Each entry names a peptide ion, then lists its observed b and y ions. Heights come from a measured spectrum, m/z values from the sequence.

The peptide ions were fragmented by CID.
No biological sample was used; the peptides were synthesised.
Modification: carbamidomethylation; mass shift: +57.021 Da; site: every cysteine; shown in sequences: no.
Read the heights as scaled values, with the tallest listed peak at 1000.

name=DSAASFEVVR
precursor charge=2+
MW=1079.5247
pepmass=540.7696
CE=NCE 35
m/z,相対強度,帰属
175.12,128,y1
203.07,65,b2
274.10,454,b3
274.19,454,y2
325.19,9,y5 2+
345.14,424,b4
368.70,15,y6 2+
373.26,136,y3
404.22,20,y7 2+
432.17,224,b5
439.74,126,y8 2+
483.26,30,y9 2+
502.30,283,y4
579.24,72,b6
649.37,544,y5
708.28,68,b7
736.40,1000,y6
807.35,596,b8
807.44,596,y7
878.47,169,y8
906.42,157,b9
//

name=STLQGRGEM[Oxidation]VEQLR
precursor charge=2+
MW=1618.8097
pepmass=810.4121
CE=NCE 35
m/z,相対強度,帰属
288.20,68,y2
302.17,15,b3
415.21,35,b8 2+
416.26,1000,y3
430.23,54,b4
487.25,57,b5
488.73,57,b9 2+
489.24,65,y8 2+
538.26,61,b10 2+
545.30,303,y4
567.29,74,y9 2+
595.80,83,y10 2+
602.78,65,b11 2+
643.35,491,b6
644.37,370,y5
659.83,124,y11 2+
666.81,95,b12 2+
700.37,167,b7
716.37,90,y12 2+
723.36,146,b13 2+
791.41,513,y6
829.42,978,b8
920.45,54,y7
976.45,153,b9
977.47,523,y8
1075.52,210,b10
1190.59,19,y10
1204.56,656,b11
1318.65,10,y11
1332.62,123,b12
1431.74,8,y12
1445.71,376,b13
//

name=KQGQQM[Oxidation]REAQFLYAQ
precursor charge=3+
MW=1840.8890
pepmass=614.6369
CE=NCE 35
m/z,相対強度,帰属
218.11,42,y2
257.16,1,b2
314.18,1,b3
359.17,1,b6 2+
381.18,42,y3
437.22,2,b7 2+
442.24,2,b4
494.26,12,y4
501.74,3,b8 2+
537.26,11,b9 2+
570.30,4,b5
601.29,34,b10 2+
636.81,2,y10 2+
641.33,9,y5
674.82,50,b11 2+
700.84,3,y11 2+
717.33,6,b6
731.37,326,b12 2+
764.86,1,y12 2+
793.38,2,y13 2+
812.90,655,b13 2+
840.43,10,y7
848.42,1000,b14 2+
857.40,14,y14 2+
873.44,2,b7
969.47,2,y8
1002.48,1,b8
1073.52,1,b9
1125.57,1,y9
//

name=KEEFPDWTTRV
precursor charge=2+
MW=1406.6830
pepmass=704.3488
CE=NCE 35
m/z,相対強度,帰属
258.14,47,b2
274.19,9,y2
316.16,1,b5 2+
375.24,23,y3
387.19,51,b3
389.20,5,y6 2+
437.72,20,y7 2+
476.28,73,y4
511.26,20,y8 2+
517.23,52,b8 2+
534.26,131,b4
631.31,26,b5
640.30,12,y10 2+
645.81,98,b10 2+
662.36,585,y5
746.34,300,b6
777.39,65,y6
874.44,1000,y7
932.41,30,b7
1021.51,298,y8
1033.46,23,b8
1134.51,10,b9
1150.55,280,y9
1279.60,276,y10
1290.61,9,b10
//

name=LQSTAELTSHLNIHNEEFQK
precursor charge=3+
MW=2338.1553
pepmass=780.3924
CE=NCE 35
m/z,相対強度,帰属
242.15,26,b2
275.17,5,y2
276.14,5,y4 2+
329.18,5,b3
340.67,3,y5 2+
422.24,13,y3
430.23,4,b4
466.22,24,y7 2+
501.27,9,b5
534.77,5,b10 2+
551.28,17,y4
579.78,19,y9 2+
591.31,4,b11 2+
630.31,12,b6
636.32,22,y10 2+
648.33,19,b12 2+
680.33,15,y5
704.85,20,y11 2+
704.88,20,b13 2+
743.39,18,b7
748.37,80,y12 2+
773.40,4,b14 2+
794.37,26,y6
798.89,34,y13 2+
830.43,17,b15 2+
844.44,20,b8
855.43,85,y14 2+
919.96,101,y15 2+
931.43,32,y7
931.47,32,b9
955.47,111,y16 2+
959.47,30,b17 2+
1006.00,175,y17 2+
1033.00,32,b18 2+
1044.51,8,y8
1049.51,1000,y18 2+
1068.53,4,b10
1097.03,48,b19 2+
1113.54,17,y19 2+
1158.55,16,y9
1181.62,4,b11
1271.64,6,y10
1295.66,2,b12
1408.70,8,y11
1408.74,8,b13
1495.73,1,y12
1596.78,1,y13
1659.84,1,b15
1709.86,1,y14
1788.89,1,b16
//

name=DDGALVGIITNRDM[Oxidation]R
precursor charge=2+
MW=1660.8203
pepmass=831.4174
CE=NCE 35
m/z,相対強度,帰属
231.06,1,b2
288.08,9,b3
322.15,266,y2
359.12,20,b4
437.18,8,y3
461.23,1,y7 2+
472.20,25,b5
517.77,2,y8 2+
546.28,12,y9 2+
571.27,16,b6
593.28,3,y4
595.82,8,y10 2+
613.33,3,b12 2+
628.29,10,b7
652.36,8,y11 2+
670.84,6,b13 2+
707.33,29,y5
716.39,637,y13 2+
741.38,13,b8
744.36,13,b14 2+
773.90,347,y14 2+
808.37,18,y6
854.46,5,b9
921.46,10,y7
955.51,3,b10
1034.54,2,y8
1091.56,12,y9
1190.63,4,y10
1225.65,109,b12
1303.72,1,y11
1340.68,1000,b13
1487.72,16,b14
//

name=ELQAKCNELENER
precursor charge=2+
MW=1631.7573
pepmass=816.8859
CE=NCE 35
m/z,相対強度,帰属
243.13,8,b2
304.16,47,y2
371.19,65,b3
395.19,7,y6 2+
418.20,199,y3
442.23,68,b4
452.21,4,y7 2+
487.22,9,b8 2+
532.23,19,y8 2+
547.25,189,y4
570.32,38,b5
596.27,133,y9 2+
608.29,6,b10 2+
631.79,145,y10 2+
660.33,383,y5
665.31,2,b11 2+
695.82,217,y11 2+
730.36,76,b6
752.36,344,y12 2+
789.37,149,y6
844.40,39,b7
903.42,284,y7
973.44,98,b8
1063.45,1000,y8
1086.52,36,b9
1191.54,312,y9
1215.57,86,b10
1262.58,283,y10
1329.61,14,b11
1390.64,17,y11
1458.65,49,b12
//

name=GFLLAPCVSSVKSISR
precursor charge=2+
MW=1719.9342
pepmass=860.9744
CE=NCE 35
m/z,相対強度,帰属
262.15,11,y2
318.18,66,b3
375.24,22,y3
431.27,40,b4
432.25,9,y8 2+
462.27,48,y4
502.30,93,b5
561.80,19,y10 2+
590.36,49,y5
599.36,25,b6
610.33,298,y11 2+
630.34,22,b12 2+
645.85,210,y12 2+
689.43,39,y6
702.39,118,y13 2+
758.93,109,y14 2+
759.39,109,b7
776.46,87,y7
832.46,142,y15 2+
858.45,1,b8
863.49,22,y8
945.49,20,b9
962.56,45,y9
1032.52,25,b10
1122.59,33,y10
1131.59,29,b11
1219.65,1000,y11
1259.68,7,b12
1290.68,214,y12
1346.71,11,b13
1403.77,33,y13
1459.80,17,b14
1516.85,10,y14
1546.83,16,b15
1663.92,2,y15
//

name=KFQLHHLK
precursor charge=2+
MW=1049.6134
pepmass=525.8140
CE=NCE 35
m/z,相対強度,帰属
259.16,21,b4 2+
260.20,84,y2
267.66,4,y4 2+
276.17,55,b2
324.20,3,y5 2+
388.23,27,y6 2+
396.22,73,b6 2+
397.26,131,y3
404.23,21,b3
452.76,470,b7 2+
461.77,594,y7 2+
517.31,1000,b4
534.31,86,y4
647.40,104,y5
654.37,160,b5
775.46,151,y6
791.43,162,b6
904.52,280,b7
922.53,331,y7
//

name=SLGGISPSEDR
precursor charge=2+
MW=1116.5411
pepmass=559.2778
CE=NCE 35
m/z,相対強度,帰属
175.12,3,y1
201.12,58,b2
258.14,19,b3
290.15,16,y2
315.17,77,b4
345.66,13,y6 2+
402.20,7,y7 2+
419.19,4,y3
428.25,344,b5
430.71,1,y8 2+
459.22,201,y9 2+
506.22,11,y4
515.28,110,b6
603.27,312,y5
612.34,4,b7
690.31,1000,y6
699.37,3,b8
803.39,75,y7
828.41,13,b9
860.41,54,y8
917.43,354,y9
943.44,7,b10
//

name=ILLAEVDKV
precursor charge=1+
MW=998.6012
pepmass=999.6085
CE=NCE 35
m/z,相対強度,帰属
340.26,105,b3
361.21,46,y3
411.30,142,b4
460.28,236,y4
540.34,516,b5
589.32,283,y5
639.41,733,b6
660.36,324,y6
754.43,1000,b7
773.44,435,y7
882.53,562,b8
886.52,49,y8
//

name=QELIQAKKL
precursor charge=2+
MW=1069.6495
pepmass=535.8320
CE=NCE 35
m/z,相対強度,帰属
230.17,20,y4 2+
258.11,68,b2
260.20,171,y2
294.20,9,y5 2+
350.74,20,y6 2+
371.19,61,b3
388.29,64,y3
406.24,17,b7 2+
407.28,87,y7 2+
459.33,84,y4
470.28,1000,b8 2+
471.80,46,y8 2+
484.28,39,b4
587.39,136,y5
612.34,20,b5
683.37,34,b6
700.47,97,y6
811.47,78,b7
813.56,150,y7
939.56,7,b8
942.60,7,y8
//

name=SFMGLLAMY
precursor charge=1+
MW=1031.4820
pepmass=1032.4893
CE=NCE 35
m/z,相対強度,帰属
313.12,6,y2
366.15,5,b3
423.17,24,b4
497.24,38,y4
536.25,75,b5
649.34,156,b6
667.35,58,y6
720.37,560,b7
798.39,81,y7
851.42,1000,b8
//

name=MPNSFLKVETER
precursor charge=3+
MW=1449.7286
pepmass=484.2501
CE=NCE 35
m/z,相対強度,帰属
152.58,1,y2 2+
175.12,12,y1
203.11,1,y3 2+
229.10,18,b2
267.63,1,y4 2+
304.16,4,y2
317.16,23,y5 2+
343.14,8,b3
381.21,24,y6 2+
405.21,46,y3
409.72,2,b7 2+
430.18,8,b4
459.25,18,b8 2+
511.29,49,y8 2+
523.77,8,b9 2+
534.25,59,y4
574.29,2,b10 2+
577.24,9,b5
611.82,157,y10 2+
633.32,60,y5
638.82,7,b11 2+
660.35,1000,y11 2+
690.33,25,b6
761.42,11,y6
818.42,21,b7
874.50,4,y7
917.49,2,b8
1021.57,2,y8
1046.53,1,b9
1108.60,2,y9
1147.58,1,b10
1222.64,1,y10
//